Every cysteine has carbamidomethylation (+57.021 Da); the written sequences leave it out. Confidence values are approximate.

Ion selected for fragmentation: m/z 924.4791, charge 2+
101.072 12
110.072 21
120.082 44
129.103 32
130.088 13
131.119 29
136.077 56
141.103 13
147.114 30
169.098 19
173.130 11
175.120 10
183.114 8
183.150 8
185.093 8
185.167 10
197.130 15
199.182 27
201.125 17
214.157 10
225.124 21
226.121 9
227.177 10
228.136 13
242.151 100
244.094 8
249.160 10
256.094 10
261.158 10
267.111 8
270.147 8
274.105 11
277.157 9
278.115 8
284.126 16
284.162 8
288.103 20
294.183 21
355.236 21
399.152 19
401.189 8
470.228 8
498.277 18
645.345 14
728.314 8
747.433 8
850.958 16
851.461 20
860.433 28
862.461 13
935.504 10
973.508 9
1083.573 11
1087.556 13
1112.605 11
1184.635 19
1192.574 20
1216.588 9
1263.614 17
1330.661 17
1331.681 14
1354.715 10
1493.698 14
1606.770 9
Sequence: LQLYNENISQFGFFK (0.99)
PTMs: none
Precursor mass error: +9.9 ppm
Cleavages seen: 11 of 14
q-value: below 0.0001
From protein: Mitochondrial 54S ribosomal protein YmL22 (CAALFM_C403410WA, A0A1D8PLT6)
Measured neutral mass: 1846.944 Da
Ion assignments: 101.072 [immonium Q], 120.082 [immonium F], 129.103 [y1-H2O], 130.088 [y1-NH3], 136.077 [immonium Y], 147.114 [y1], 173.130 [internal IS-CO], 183.114 [internal IS-H2O], 201.125 [internal IS], 214.157 [a2], 225.124 [b2-NH3], 228.136 [internal NI], 242.151 [b2], 244.094 [internal NE], 277.157 [y2-NH3], 278.115 [internal YN], 294.183 [y2], 355.236 [b3], 498.277 [y4], 645.345 [y5], 860.433 [y7], 973.508 [y8], 1087.556 [y9], 1216.588 [y10], 1330.661 [y11], 1493.698 [y12], 1606.770 [y13]

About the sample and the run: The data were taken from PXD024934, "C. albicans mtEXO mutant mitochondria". This one is from Candida albicans. Conditions of this sample: material: isolated mitochondria; extract: FASP trypsin digest. Proteins were digested with trypsin. Fragment spectra were generated by HCD and measured on LTQ Orbitrap Elite.